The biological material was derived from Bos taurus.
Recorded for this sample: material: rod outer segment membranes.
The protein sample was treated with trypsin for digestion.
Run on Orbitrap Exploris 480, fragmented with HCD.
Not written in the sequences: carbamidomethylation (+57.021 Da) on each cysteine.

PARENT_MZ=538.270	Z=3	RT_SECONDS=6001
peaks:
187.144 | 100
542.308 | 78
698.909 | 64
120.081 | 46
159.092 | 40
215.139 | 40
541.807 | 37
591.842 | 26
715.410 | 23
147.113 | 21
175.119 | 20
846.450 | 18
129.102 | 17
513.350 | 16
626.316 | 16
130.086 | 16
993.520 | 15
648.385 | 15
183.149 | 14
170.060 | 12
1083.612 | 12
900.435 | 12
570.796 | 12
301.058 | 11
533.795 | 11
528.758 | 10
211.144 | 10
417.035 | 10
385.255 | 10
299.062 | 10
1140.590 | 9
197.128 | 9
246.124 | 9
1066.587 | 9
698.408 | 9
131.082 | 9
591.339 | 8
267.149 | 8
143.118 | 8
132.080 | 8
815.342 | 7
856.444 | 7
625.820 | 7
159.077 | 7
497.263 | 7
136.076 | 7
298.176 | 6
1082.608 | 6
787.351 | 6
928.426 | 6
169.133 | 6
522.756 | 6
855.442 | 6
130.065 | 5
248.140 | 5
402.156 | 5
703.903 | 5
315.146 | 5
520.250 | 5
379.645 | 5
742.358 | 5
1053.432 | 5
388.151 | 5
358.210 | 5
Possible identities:
  ASWQFFMSDKPLR (secure)
Modified residues: none; Molecular formula: C75H109N19O19S; Theoretical neutral mass: 1611.7868 Da; Share of listed intensity explained: 27%; Bond coverage: 8 of 12; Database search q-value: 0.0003; Protein: S-arrestin (SAG, P08168); Location: 192-204; Taxon: Bos taurus; Precursor neutral mass: 1611.788 Da; Residues the ladder does not order: A1-S2, W3-Q4, S8-D9, P11-L12
Peaks accounted for:
* 175.119 = y1
* 385.255 = y3
* 513.350 = y4
* 715.410 = y6
* 358.210 = y6++
* 846.450 = y7
* 993.520 = y8
* 497.263 = y8++
* 1140.590 = y9
* 570.796 = y9++
* 159.077 = b2
* 625.820 = y10-H2O++
* 626.316 = y10-NH3++
* 131.082 = a2
* 120.081 = immonium F
* 159.092 = immonium W